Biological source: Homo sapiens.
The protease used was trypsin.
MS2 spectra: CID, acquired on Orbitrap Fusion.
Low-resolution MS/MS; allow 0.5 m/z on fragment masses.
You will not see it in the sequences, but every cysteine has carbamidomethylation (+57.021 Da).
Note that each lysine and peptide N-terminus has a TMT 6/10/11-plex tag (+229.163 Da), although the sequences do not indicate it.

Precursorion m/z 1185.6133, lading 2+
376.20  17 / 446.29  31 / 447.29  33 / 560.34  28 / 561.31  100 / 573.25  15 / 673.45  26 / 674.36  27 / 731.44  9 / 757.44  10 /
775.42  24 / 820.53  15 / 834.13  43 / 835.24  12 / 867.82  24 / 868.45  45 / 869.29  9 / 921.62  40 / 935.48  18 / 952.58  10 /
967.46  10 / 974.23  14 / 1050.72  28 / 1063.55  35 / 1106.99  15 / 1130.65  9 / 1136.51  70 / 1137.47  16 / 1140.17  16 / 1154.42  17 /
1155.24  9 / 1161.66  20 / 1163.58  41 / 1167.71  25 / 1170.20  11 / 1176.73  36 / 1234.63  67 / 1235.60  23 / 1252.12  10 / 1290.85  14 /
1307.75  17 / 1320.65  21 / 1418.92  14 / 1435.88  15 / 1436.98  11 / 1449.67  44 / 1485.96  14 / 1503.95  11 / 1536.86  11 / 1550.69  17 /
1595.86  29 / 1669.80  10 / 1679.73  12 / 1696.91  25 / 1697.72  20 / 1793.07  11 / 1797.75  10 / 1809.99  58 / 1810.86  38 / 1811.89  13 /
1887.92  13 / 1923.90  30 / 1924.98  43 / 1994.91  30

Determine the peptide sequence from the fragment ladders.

The precursor is at m/z 1185.6133, its charge is 2+, and its neutral mass is 2369.212 Da.

Here is the y series, read from the C-terminus and starting from water plus a proton (19.018):
y1 376.20: +357.18 = K(+229.16)
y2 447.29: +71.09 = A
y3 560.34: +113.05 = L/I
y4 673.45: +113.11 = L/I
y5 820.53: +147.08 = F
y6 921.62: +101.09 = T
y7 1050.72: +129.10 = E
y9 1307.75: +257.03 = a gap that may be A + W, or C(+57.02) + P, or E + Q, or R + T (this step gives no order)
y10 1435.88: +128.13 = Q
y11 1595.86: +159.98 = C(+57.02)
y12 1696.91: +101.05 = T
y13 1809.99: +113.08 = L/I
y14 1924.98: +114.99 = D
Between the last y ion and the whole peptide (MH+): 445.24 = a gap that may be D + T, or E + S, after taking off the terminal +229.16 (this step gives no order)

b series, reading in from the N-terminus, initial value a proton (1.007):
b2 446.29: +445.28 = a gap that may be D + T, or E + S, after taking off the terminal +229.16 (this step gives no order)
b3 561.31: +115.02 = D
b4 674.36: +113.05 = L/I
b5 775.42: +101.06 = T
b6 935.48: +160.06 = C(+57.02)
b7 1063.55: +128.07 = Q
b9 1320.65: +257.10 = a gap that may be A + W, or C(+57.02) + P, or E + Q, or R + T (this step gives no order)
b10 1449.67: +129.02 = E
b11 1550.69: +101.02 = T
b ion 1923.90: +373.21 = an unread stretch
b ion 1994.91: +71.01 = A
Subtracting water and the last b ion from MH+: 357.30 = K(+229.16)

The steps fix <gap 445.28>DLTCQ<gap 257.10>ETFLLAK, where a mass stands for residues that they leave open. L = Leu or Ile.

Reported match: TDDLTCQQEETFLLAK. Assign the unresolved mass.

[+229.1629]-TD accounts for the 445.28 gap (calc. 445.238).
QE accounts for the 257.10 gap (calc. 257.101).
Total: 2369.219 Da calculated, 2369.212 Da from the precursor.

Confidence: confident, 99%
Annotated peaks:
376.20,y1
446.29,b2
447.29,y2
560.34,y3
561.31,b3
673.45,y4
674.36,b4
757.44,b5-H2O
775.42,b5
820.53,y5
921.62,y6
935.48,b6
1050.72,y7
1063.55,b7
1161.66,y8-H2O
1163.58,a8
1176.73,p-H2O++
1307.75,y9
1320.65,b9
1435.88,y10
1436.98,y10 M+1
1449.67,b10
1550.69,b11
1595.86,y11
1669.80,a12
1679.73,b12-H2O
1696.91,y12
1809.99,y13
1923.90,b14
1924.98,y14
1994.91,b15